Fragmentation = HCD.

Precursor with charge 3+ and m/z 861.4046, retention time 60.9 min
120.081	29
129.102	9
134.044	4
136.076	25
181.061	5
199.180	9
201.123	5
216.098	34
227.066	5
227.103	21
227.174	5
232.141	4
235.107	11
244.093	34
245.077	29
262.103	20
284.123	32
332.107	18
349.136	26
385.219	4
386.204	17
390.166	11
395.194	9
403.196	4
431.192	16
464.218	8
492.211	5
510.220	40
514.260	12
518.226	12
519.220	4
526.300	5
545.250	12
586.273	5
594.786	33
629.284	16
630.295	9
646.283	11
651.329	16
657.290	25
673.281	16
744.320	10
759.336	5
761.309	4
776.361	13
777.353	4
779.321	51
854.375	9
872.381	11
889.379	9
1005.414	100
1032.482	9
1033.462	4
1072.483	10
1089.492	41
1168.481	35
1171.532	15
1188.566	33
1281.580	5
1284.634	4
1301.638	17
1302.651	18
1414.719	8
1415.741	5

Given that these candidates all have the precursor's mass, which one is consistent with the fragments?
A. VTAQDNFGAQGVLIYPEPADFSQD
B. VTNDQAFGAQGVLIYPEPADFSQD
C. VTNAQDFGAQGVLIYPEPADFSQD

C
Series b and y, matched ions: 15 for A, 15 for B and 17 for C.

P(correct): 99%
Peaks accounted for: y9 (1005.414); y7 (779.321); b11 (1089.492); internal PEPAD (510.220); y10 (1168.481); internal TN (216.098); y2-H2O (244.093); b12 (1188.566); internal PAD (284.123); y2-NH3 (245.077); immonium F (120.081); y3 (349.136); immonium Y (136.076); internal PEPADF (657.290); internal PE (227.103); y2 (262.103); b13+i (1302.651); y3-NH3 (332.107); b4 (386.204); b13 (1301.638); b6 (629.284); internal PADF (431.192); b12-NH3 (1171.532); b7 (776.361); b5 (514.260); internal PADFS (518.226); internal FS (235.107); internal PADFSQ (646.283); internal YPE (390.166); b11-NH3 (1072.483); internal LI-CO (199.180); internal PEPA (395.194); b10 (1032.482); b14 (1414.719); b7-NH3 (759.336); internal LI (227.174); b2 (201.123); y11 (1281.580); b13-NH3 (1284.634); y1 (134.044); y7-H2O (761.309)